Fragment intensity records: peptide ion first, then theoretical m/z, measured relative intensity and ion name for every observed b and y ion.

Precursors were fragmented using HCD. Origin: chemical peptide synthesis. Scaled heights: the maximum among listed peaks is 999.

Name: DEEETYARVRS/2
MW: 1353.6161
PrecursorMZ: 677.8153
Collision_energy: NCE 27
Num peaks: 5
426.738 222 y7++
491.259 222 y8++
555.781 333 y9++
620.302 999 y10++
625.294 222 b10++

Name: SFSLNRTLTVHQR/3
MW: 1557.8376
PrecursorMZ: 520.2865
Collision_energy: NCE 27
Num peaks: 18
175.119 10 y1
220.622 20 y3++
235.108 110 b2
270.156 10 y4++
303.178 20 y2
320.680 20 y5++
322.140 20 b3
403.711 10 b7++
440.236 60 y3
505.796 10 y8++
510.777 10 b9++
539.305 30 y4
562.818 70 y9++
619.360 110 y10++
640.353 70 y5
662.876 999 y11++
736.410 30 y12++
806.416 10 b7

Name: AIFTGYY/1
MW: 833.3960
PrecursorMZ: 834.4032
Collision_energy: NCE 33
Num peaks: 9
182.081 450 y1
185.128 999 b2
332.197 579 b3
345.145 819 y2
402.166 120 y3
433.245 290 b4
490.266 230 b5
503.214 280 y4
650.282 90 y5

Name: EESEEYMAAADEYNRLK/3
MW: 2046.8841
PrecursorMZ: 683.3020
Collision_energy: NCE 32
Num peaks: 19
147.113 240 y1
259.092 470 b2
346.124 509 b3
469.241 100 y7++
504.759 250 y8++
540.278 500 y9++
575.796 839 y10++
641.316 919 y11++
693.404 390 y5
722.848 939 y12++
787.369 689 y13++
822.447 380 y6
851.891 230 y14++
895.407 519 y15++
937.474 809 y7
1008.511 899 y8
1079.548 949 y9
1150.585 999 y10
1281.626 480 y11

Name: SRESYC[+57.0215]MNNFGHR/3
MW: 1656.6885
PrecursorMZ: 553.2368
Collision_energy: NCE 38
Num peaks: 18
156.593 90 y2++
175.119 969 y1
244.140 50 b2
258.638 50 y4++
312.143 70 b5++
312.178 250 y2
369.199 729 y3
373.183 140 b3
460.215 549 b4
516.268 549 y4
623.278 999 b5
630.311 450 y5
744.354 490 y6
783.309 709 b6
875.394 130 y7
914.349 190 b7
1028.392 170 b8
1142.435 80 b9

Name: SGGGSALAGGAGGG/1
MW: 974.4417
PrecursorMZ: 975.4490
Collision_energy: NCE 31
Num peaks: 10
318.141 237 y5
375.162 539 y6
417.173 631 b6
446.199 999 y7
530.257 749 b7
559.283 579 y8
601.294 552 b8
630.321 355 y9
715.337 592 b10
786.374 486 b11

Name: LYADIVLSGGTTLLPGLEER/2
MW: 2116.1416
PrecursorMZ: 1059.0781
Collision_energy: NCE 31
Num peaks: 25
175.119 70 y1
277.155 140 b2
304.162 100 y2
348.192 50 b3
433.204 50 y3
463.219 350 b4
546.288 10 y4
576.303 160 b5
603.310 40 y5
675.371 180 b6
700.362 999 y6
788.455 50 b7
813.446 230 y7
875.487 20 b8
926.531 90 y8
1027.578 110 y9
1128.626 80 y10
1185.647 150 y11
1242.669 490 y12
1329.701 619 y13
1442.785 460 y14
1541.853 240 y15
1654.937 20 y16
1769.964 10 y17
1841.001 10 y18

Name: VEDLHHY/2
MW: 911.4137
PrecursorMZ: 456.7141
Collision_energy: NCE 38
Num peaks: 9
182.081 609 y1
229.118 190 b2
319.140 999 y2
344.145 50 b3
366.177 410 b6++
456.199 220 y3
594.288 30 b5
684.310 200 y5
813.353 160 y6

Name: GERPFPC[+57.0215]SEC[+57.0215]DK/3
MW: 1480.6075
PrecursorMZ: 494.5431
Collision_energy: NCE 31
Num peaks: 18
147.113 80 y1
187.071 50 b2
262.140 50 y2
294.150 40 b5++
319.626 20 y5++
342.677 160 b6++
343.172 160 b3
422.170 160 y3
422.692 30 b7++
440.225 70 b4
448.168 370 y7++
551.213 90 y4
587.294 999 b5
638.245 500 y5
648.279 50 y10++
798.276 290 y6
844.377 20 b7
895.328 150 y7